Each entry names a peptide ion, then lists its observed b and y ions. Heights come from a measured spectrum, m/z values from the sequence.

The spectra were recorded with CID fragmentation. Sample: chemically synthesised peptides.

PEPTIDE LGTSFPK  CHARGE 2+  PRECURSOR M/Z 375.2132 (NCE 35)
pk 147.113 0.040 = y1
pk 171.113 0.356 = b2
pk 244.166 0.150 = y2
pk 272.160 0.140 = b3
pk 290.160 0.102 = y5²⁺
pk 318.671 0.004 = y6²⁺
pk 359.193 0.018 = b4
pk 391.234 0.083 = y3
pk 478.266 0.282 = y4
pk 506.261 0.038 = b5
pk 579.314 1.000 = y5
pk 603.314 0.023 = b6
pk 636.335 0.770 = y6

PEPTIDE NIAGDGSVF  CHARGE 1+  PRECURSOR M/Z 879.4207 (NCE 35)
pk 265.155 0.008 = y2
pk 299.171 0.030 = b3
pk 352.187 0.022 = y3
pk 356.193 0.014 = b4
pk 409.208 0.006 = y4
pk 471.220 0.136 = b5
pk 524.235 0.097 = y5
pk 528.241 0.074 = b6
pk 581.257 0.303 = y6
pk 615.273 0.264 = b7
pk 652.294 0.462 = y7
pk 714.342 1.000 = b8
pk 765.378 0.033 = y8

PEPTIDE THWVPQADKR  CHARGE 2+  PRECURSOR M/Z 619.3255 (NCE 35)
pk 175.119 0.011 = y1
pk 239.114 0.310 = b2
pk 303.214 0.356 = y2
pk 309.172 0.001 = y5²⁺
pk 311.161 0.001 = b5²⁺
pk 357.698 0.022 = y6²⁺
pk 375.190 0.001 = b6²⁺
pk 407.233 0.038 = y7²⁺
pk 418.241 0.013 = y3
pk 425.193 0.511 = b3
pk 468.222 0.003 = b8²⁺
pk 489.278 0.017 = y4
pk 500.272 0.097 = y8²⁺
pk 524.262 0.431 = b4
pk 532.270 0.009 = b9²⁺
pk 568.802 0.127 = y9²⁺
pk 714.389 1.000 = y6
pk 749.373 0.011 = b6
pk 813.458 0.397 = y7
pk 820.410 0.011 = b7
pk 935.437 0.379 = b8
pk 999.537 0.734 = y8
pk 1063.532 0.050 = b9
pk 1136.596 0.001 = y9

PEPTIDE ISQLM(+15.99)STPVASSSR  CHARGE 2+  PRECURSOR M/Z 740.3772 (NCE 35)
pk 262.151 0.025 = y2
pk 329.182 0.052 = b3
pk 349.183 0.054 = y3
pk 352.190 0.003 = y7²⁺
pk 436.215 0.204 = y4
pk 442.266 0.066 = b4
pk 446.230 0.003 = y9²⁺
pk 507.252 0.349 = y5
pk 519.748 0.006 = y10²⁺
pk 576.290 0.044 = y11²⁺
pk 589.301 0.154 = b5
pk 606.321 0.019 = y6
pk 640.319 0.186 = y12²⁺
pk 676.333 0.106 = b6
pk 683.835 0.121 = y13²⁺
pk 703.373 1.000 = y7
pk 777.381 0.164 = b7
pk 804.421 0.202 = y8
pk 874.434 0.008 = b8
pk 891.453 0.472 = y9
pk 973.502 0.142 = b9
pk 1038.488 0.399 = y10
pk 1044.539 0.119 = b10
pk 1131.571 0.039 = b11
pk 1151.573 0.214 = y11
pk 1218.604 0.023 = b12
pk 1279.631 0.011 = y12
pk 1305.635 0.024 = b13
pk 1366.663 0.003 = y13

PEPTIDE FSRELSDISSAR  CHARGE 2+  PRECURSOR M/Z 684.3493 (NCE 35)
pk 235.108 0.008 = b2
pk 246.156 0.012 = y2
pk 324.669 0.003 = y6²⁺
pk 333.188 0.014 = y3
pk 368.185 0.004 = y7²⁺
pk 391.209 0.052 = b3
pk 418.201 0.005 = b7²⁺
pk 420.220 0.052 = y4
pk 474.743 0.006 = b8²⁺
pk 489.249 0.003 = y9²⁺
pk 518.259 0.004 = b9²⁺
pk 520.251 0.033 = b4
pk 533.304 1.000 = y5
pk 567.299 0.035 = y10²⁺
pk 610.815 0.029 = y11²⁺
pk 633.336 0.027 = b5
pk 648.331 0.067 = y6
pk 720.367 0.023 = b6
pk 735.363 0.122 = y7
pk 835.394 0.923 = b7
pk 848.447 0.128 = y8
pk 948.479 0.057 = b8
pk 977.490 0.150 = y9
pk 1035.510 0.038 = b9
pk 1122.543 0.031 = b10
pk 1193.580 0.074 = b11
pk 1220.623 0.002 = y11

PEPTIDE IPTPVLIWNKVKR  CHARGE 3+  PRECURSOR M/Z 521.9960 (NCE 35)
pk 152.111 0.002 = y2²⁺
pk 175.119 0.032 = y1
pk 211.144 0.064 = b2
pk 303.214 0.006 = y2
pk 312.192 0.026 = b3
pk 402.282 0.028 = y3
pk 409.245 0.013 = b4
pk 415.753 0.025 = y6²⁺
pk 472.295 0.071 = y7²⁺
pk 508.313 0.037 = b5
pk 528.837 0.040 = y8²⁺
pk 530.377 0.034 = y4
pk 578.372 0.051 = y9²⁺
pk 621.397 0.011 = b6
pk 626.898 0.446 = y10²⁺
pk 631.387 0.005 = b11²⁺
pk 644.420 0.021 = y5
pk 677.422 0.334 = y11²⁺
pk 695.434 0.021 = b12²⁺
pk 725.948 1.000 = y12²⁺
pk 734.481 0.013 = b7
pk 830.500 0.016 = y6
pk 920.560 0.003 = b8
pk 943.584 0.010 = y7
pk 1034.603 0.002 = b9
pk 1056.668 0.003 = y8
pk 1155.736 0.001 = y9
pk 1162.698 0.001 = b10
pk 1252.789 0.001 = y10
pk 1261.767 0.001 = b11

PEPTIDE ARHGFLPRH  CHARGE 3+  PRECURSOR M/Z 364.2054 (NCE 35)
pk 156.077 0.064 = y1
pk 183.106 0.016 = b3²⁺
pk 205.119 0.159 = y3²⁺
pk 211.617 0.028 = b4²⁺
pk 228.146 0.021 = b2
pk 261.661 0.066 = y4²⁺
pk 285.151 0.258 = b5²⁺
pk 312.178 0.025 = y2
pk 335.195 0.017 = y5²⁺
pk 341.693 0.711 = b6²⁺
pk 363.706 0.003 = y6²⁺
pk 365.204 0.002 = b3
pk 390.219 0.005 = b7²⁺
pk 409.231 1.000 = y3
pk 422.226 0.052 = b4
pk 432.235 0.033 = y7²⁺
pk 468.270 0.100 = b8²⁺
pk 522.315 0.099 = y4
pk 569.294 0.242 = b5
pk 669.383 0.008 = y5
pk 682.378 0.052 = b6
pk 726.405 0.005 = y6

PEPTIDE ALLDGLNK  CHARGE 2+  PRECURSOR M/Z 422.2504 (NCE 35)
pk 147.113 0.007 = y1
pk 185.128 0.308 = b2
pk 216.134 0.001 = y4²⁺
pk 261.156 0.018 = y2
pk 273.648 0.001 = y5²⁺
pk 298.213 0.080 = b3
pk 330.190 0.053 = y6²⁺
pk 374.240 0.007 = y3
pk 386.732 0.031 = y7²⁺
pk 413.239 0.111 = b4
pk 431.261 0.056 = y4
pk 470.261 0.003 = b5
pk 546.288 0.225 = y5
pk 583.345 0.025 = b6
pk 659.372 1.000 = y6
pk 697.388 0.016 = b7
pk 772.456 0.012 = y7

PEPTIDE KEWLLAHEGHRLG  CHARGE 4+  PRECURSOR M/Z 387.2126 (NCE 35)
pk 129.576 0.017 = b2²⁺
pk 161.433 0.001 = y4³⁺
pk 173.116 0.001 = y3²⁺
pk 180.440 0.001 = y5³⁺
pk 189.123 0.004 = y2
pk 222.616 0.003 = b3²⁺
pk 223.454 0.002 = y6³⁺
pk 241.645 0.023 = y4²⁺
pk 258.145 0.014 = b2
pk 269.140 0.046 = y7³⁺
pk 270.156 0.078 = y5²⁺
pk 279.158 0.003 = b4²⁺
pk 292.819 0.072 = y8³⁺
pk 330.514 0.140 = y9³⁺
pk 334.677 0.009 = y6²⁺
pk 335.700 0.015 = b5²⁺
pk 336.515 0.009 = b8³⁺
pk 345.224 0.037 = y3
pk 355.522 0.004 = b9³⁺
pk 368.209 0.030 = y10³⁺
pk 371.218 0.008 = b6²⁺
pk 403.207 0.296 = y7²⁺
pk 438.725 1.000 = y8²⁺
pk 444.224 0.030 = b3
pk 453.242 0.011 = b11³⁺
pk 473.249 0.018 = y12³⁺
pk 482.283 0.010 = y4
pk 490.937 0.005 = b12³⁺
pk 495.267 0.413 = y9²⁺
pk 504.269 0.040 = b8²⁺
pk 532.780 0.008 = b9²⁺
pk 539.305 0.050 = y5
pk 551.809 0.036 = y10²⁺
pk 557.308 0.189 = b4
pk 601.309 0.001 = b10²⁺
pk 644.849 0.001 = y11²⁺
pk 668.347 0.056 = y6
pk 670.392 0.030 = b5
pk 679.360 0.001 = b11²⁺
pk 709.370 0.001 = y12²⁺
pk 741.429 0.003 = b6
pk 805.406 0.001 = y7
pk 876.443 0.001 = y8
pk 878.488 0.001 = b7

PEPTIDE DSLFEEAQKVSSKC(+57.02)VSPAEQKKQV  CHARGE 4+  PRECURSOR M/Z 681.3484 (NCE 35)
pk 203.066 0.018 = b2
pk 210.803 0.001 = y5³⁺
pk 246.145 0.013 = y2
pk 253.817 0.002 = y6³⁺
pk 316.150 0.107 = b3
pk 374.240 0.039 = y3
pk 380.222 0.008 = y6²⁺
pk 415.740 0.009 = y7²⁺
pk 425.224 0.026 = y11³⁺
pk 463.219 0.048 = b4
pk 464.267 0.112 = y8²⁺
pk 467.922 0.033 = y12³⁺
pk 496.933 0.026 = y13³⁺
pk 502.335 0.045 = y4
pk 507.783 0.062 = y9²⁺
pk 524.751 0.035 = b9²⁺
pk 525.943 0.086 = y14³⁺
pk 537.256 0.009 = b14³⁺
pk 557.317 0.039 = y10²⁺
pk 558.966 0.055 = y15³⁺
pk 570.279 0.012 = b15³⁺
pk 574.285 0.037 = b10²⁺
pk 592.261 0.030 = b5
pk 599.289 0.007 = b16³⁺
pk 601.665 0.070 = y16³⁺
pk 617.801 0.027 = b11²⁺
pk 630.393 0.053 = y5
pk 637.332 0.285 = y11²⁺
pk 644.351 0.074 = y17³⁺
pk 655.319 0.037 = b18³⁺
pk 668.030 0.211 = y18³⁺
pk 698.333 0.020 = b19³⁺
pk 701.380 0.052 = y12²⁺
pk 711.044 0.356 = y19³⁺
pk 721.304 0.081 = b6
pk 725.365 0.006 = b13²⁺
pk 741.020 0.083 = b20³⁺
pk 744.896 0.135 = y13²⁺
pk 754.058 1.000 = y20³⁺
pk 759.436 0.114 = y6
pk 783.718 0.015 = b21³⁺
pk 788.412 0.381 = y14²⁺
pk 792.341 0.062 = b7
pk 805.380 0.052 = b14²⁺
pk 826.416 0.276 = b22³⁺
pk 830.473 0.062 = y7
pk 837.946 0.116 = y15²⁺
pk 840.776 0.596 = y22³⁺
pk 854.914 0.023 = b15²⁺
pk 869.786 0.109 = y23³⁺
pk 898.430 0.086 = b16²⁺
pk 901.993 0.087 = y16²⁺
pk 920.400 0.047 = b8
pk 927.526 0.163 = y8
pk 966.023 0.027 = y17²⁺
pk 982.475 0.025 = b18²⁺
pk 1001.541 0.031 = y18²⁺
pk 1014.558 0.073 = y9
pk 1046.996 0.060 = b19²⁺
pk 1048.495 0.075 = b9
pk 1066.062 0.033 = y19²⁺
pk 1111.026 0.016 = b20²⁺
pk 1113.626 0.010 = y10
pk 1130.584 0.022 = y20²⁺
pk 1147.563 0.045 = b10
pk 1175.073 0.008 = b21²⁺
pk 1204.118 0.001 = y21²⁺
pk 1234.595 0.024 = b11
pk 1273.657 0.010 = y11
pk 1321.627 0.008 = b12
pk 1401.752 0.001 = y12
pk 1449.722 0.009 = b13

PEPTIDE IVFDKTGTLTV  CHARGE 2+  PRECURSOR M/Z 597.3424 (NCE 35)
pk 213.160 0.278 = b2
pk 219.134 0.086 = y2
pk 302.179 0.001 = b5²⁺
pk 332.218 0.025 = y3
pk 352.703 0.001 = b6²⁺
pk 360.219 0.049 = y7²⁺
pk 360.228 0.049 = b3
pk 381.213 0.001 = b7²⁺
pk 431.737 0.002 = b8²⁺
pk 433.266 0.022 = y4
pk 475.255 0.078 = b4
pk 488.279 0.025 = b9²⁺
pk 490.287 0.040 = y5
pk 491.266 0.275 = y9²⁺
pk 538.803 0.275 = b10²⁺
pk 540.800 0.032 = y10²⁺
pk 591.335 0.001 = y6
pk 603.350 0.067 = b5
pk 704.398 0.056 = b6
pk 719.430 0.094 = y7
pk 761.419 0.049 = b7
pk 834.457 0.234 = y8
pk 862.467 0.085 = b8
pk 975.551 0.265 = b9
pk 981.525 1.000 = y9
pk 1076.599 0.034 = b10
pk 1080.594 0.038 = y10